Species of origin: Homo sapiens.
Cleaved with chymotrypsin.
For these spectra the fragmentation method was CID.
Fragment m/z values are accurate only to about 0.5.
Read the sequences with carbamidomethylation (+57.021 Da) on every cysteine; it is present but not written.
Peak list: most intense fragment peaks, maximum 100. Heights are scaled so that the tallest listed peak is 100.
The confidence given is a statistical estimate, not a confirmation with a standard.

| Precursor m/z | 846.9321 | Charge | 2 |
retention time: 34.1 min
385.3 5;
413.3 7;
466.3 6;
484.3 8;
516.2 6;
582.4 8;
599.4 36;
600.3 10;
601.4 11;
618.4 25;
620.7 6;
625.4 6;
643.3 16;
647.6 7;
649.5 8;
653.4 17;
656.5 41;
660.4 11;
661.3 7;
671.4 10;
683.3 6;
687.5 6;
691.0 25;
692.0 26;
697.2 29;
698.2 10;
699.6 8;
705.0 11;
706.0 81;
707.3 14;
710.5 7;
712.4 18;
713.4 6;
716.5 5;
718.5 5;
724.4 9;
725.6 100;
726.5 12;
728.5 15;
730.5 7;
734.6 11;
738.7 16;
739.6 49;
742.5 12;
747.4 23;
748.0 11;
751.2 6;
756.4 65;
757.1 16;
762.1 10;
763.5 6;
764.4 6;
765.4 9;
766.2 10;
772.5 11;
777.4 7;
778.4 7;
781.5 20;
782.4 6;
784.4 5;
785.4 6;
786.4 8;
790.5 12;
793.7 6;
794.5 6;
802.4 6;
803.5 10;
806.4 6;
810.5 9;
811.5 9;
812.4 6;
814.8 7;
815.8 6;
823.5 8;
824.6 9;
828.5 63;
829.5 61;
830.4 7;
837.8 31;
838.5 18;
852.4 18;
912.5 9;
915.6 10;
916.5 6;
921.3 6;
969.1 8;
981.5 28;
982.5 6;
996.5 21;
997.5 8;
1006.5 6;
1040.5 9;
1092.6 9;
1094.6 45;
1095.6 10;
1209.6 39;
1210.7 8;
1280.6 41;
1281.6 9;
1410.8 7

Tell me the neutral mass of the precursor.
The m/z less the proton mass (1.00728), all multiplied by 2, is 1691.850 Da.

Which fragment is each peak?
- 653.4: y5
- 781.5: y6
- 852.4: y7
- 981.5: y8
- 1094.6: y9
- 1209.6: y10
- 1280.6: y11
- 705.0: y12(2+)
- 762.1: y13(2+)
- 790.5: y14(2+)
- 413.3: b4
- 484.3: b5
- 599.4: b6
- 712.4: b7
- 912.5: b9
- 1040.5: b10
- 656.5: b12(2+)
- 1410.8: b13
- 706.0: b13(2+)
- 756.4: b14(2+)
- 763.5: y6-18
- 764.4: y6-17
- 466.3: b5-18
- 582.4: b6-17
- 823.5: b8-18
- 385.3: a4
- 837.8: precursor-18(2+)
- 600.3: b6+i
- 713.4: b7+i
- 782.4: y6+i
- 982.5: y8+i
- 1095.6: y9+i
- 1210.7: y10+i
- 1281.6: y11+i

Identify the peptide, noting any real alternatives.
IGNKADLEAQRDVTY, probability 0.99

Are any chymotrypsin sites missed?
1, located after L7.

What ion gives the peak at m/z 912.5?
The ion at m/z 912.5 is b9, corresponding to the first 9 residues (IGNKADLEA), charge 1+.